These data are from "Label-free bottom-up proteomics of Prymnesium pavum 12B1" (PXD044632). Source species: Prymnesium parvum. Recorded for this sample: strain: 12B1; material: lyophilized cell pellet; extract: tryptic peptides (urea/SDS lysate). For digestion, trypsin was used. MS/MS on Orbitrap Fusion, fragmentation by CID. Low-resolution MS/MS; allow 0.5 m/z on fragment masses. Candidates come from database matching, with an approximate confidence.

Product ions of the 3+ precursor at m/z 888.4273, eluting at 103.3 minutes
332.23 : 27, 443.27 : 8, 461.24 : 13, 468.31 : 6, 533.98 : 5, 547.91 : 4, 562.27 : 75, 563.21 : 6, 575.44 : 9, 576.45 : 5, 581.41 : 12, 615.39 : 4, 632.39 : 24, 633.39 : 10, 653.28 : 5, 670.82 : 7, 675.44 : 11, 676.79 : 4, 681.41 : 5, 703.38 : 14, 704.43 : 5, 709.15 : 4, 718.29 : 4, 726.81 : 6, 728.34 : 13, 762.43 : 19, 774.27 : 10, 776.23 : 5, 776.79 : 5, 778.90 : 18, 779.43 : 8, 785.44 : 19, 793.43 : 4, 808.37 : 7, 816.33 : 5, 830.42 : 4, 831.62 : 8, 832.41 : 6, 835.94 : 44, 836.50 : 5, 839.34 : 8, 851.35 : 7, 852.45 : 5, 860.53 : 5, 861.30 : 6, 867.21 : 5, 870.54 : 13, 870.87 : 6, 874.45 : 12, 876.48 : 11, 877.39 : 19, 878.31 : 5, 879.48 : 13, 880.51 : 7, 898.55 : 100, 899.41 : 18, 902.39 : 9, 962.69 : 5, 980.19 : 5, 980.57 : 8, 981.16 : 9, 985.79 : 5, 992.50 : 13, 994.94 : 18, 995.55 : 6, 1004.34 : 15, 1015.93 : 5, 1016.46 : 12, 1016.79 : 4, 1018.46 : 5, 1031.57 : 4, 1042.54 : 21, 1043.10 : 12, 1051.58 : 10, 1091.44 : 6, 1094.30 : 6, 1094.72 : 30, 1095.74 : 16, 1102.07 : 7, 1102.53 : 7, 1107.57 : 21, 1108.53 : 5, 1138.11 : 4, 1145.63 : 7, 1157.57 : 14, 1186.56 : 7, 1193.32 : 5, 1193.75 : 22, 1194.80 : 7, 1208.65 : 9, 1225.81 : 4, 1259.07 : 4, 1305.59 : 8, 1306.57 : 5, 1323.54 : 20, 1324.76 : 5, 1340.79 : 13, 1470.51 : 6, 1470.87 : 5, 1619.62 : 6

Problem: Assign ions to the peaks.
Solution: 332.23 is y3, 461.24 is y4, 562.27 is y5, 675.44 is y6, 762.43 is y7, 877.39 is y8, 992.50 is y9, 1107.57 is y10, 1208.65 is y11, 1323.54 is y12, 468.31 is b5, 581.41 is b6, 898.55 is b9, 995.55 is b10, 1094.72 is b11, 1193.75 is b12, 1340.79 is b13, 778.90 is b15++, 835.94 is b16++, 994.94 is b19++, 1051.58 is b20++, 1102.07 is b21++, 1259.07 is b24++, 443.27 is y4-H2O, 1305.59 is y12-H2O, 874.45 is y16-H2O++, 1157.57 is b22-H2O++, 870.54 is a9, 728.34 is b7 or b14++, 785.44 is b8 or y14++, 563.21 is y5 isotope, 878.31 is y8 isotope, 899.41 is b9 isotope, 1095.74 is b11 isotope, 1108.53 is y10 isotope, 1194.80 is b12 isotope

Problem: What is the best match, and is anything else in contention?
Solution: LPSGLIM[Oxidation]GLPVVM[Oxidation]DTDDDSITEGQK
Probability: 99%

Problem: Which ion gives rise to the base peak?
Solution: What appears at m/z 898.55 is b9, namely the first 9 residues (LPSGLIMGL), charge 1+.

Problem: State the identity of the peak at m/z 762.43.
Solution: Assignment for m/z 762.43: y7, i.e. the last 7 residues (SITEGQK), charge 1+.

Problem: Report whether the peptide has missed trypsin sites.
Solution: There are none.